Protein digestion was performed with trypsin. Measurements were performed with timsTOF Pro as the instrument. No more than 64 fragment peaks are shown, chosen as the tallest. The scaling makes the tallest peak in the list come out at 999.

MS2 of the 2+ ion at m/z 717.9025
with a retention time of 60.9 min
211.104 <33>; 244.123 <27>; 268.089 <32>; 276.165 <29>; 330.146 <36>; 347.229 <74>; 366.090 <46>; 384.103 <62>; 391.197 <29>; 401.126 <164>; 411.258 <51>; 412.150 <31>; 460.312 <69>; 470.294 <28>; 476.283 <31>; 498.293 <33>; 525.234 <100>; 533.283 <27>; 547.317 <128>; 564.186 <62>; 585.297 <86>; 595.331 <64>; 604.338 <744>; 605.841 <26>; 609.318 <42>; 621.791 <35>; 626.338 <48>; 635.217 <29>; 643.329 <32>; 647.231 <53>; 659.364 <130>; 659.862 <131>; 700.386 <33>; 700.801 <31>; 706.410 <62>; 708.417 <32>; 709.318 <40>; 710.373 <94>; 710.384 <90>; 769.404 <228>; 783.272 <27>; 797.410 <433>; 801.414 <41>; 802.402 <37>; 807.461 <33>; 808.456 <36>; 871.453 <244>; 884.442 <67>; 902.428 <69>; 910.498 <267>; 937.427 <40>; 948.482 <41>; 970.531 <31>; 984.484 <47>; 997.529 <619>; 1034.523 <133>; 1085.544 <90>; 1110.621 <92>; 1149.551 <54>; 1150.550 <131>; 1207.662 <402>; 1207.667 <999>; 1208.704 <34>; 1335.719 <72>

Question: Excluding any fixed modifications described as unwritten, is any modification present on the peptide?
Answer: Nope.

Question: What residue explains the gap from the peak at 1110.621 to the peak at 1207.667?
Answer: The interval measures 97.046 and matches proline (P), residue mass 97.053.

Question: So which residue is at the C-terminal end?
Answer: Arginine [R].

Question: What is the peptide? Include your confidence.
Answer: VQPLSLSYGTITR - 0.99

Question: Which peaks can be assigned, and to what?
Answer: 211.104 b2-NH3, 276.165 y2, 411.258 int. PLSL, 498.293 int. PLSLS, 547.317 y5, 595.331 y11-H2O++, 604.338 y11++, 659.364 y12-H2O++, 659.862 y12-NH3++, 710.384 y6, 797.410 y7, 871.453 b8-NH3, 910.498 y8, 997.529 y9, 1110.621 y10, 1207.667 y11, 1335.719 y12

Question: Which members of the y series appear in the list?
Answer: y2, y5, y6, y7, y8, y9, y10, y11 and y12.

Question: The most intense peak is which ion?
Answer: The annotation at m/z 1207.667 is y11, which stands for the last 11 residues (PLSLSYGTITR), charge 1+.

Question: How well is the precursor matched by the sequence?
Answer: Calc. m/z 717.9012, error +1.8 ppm.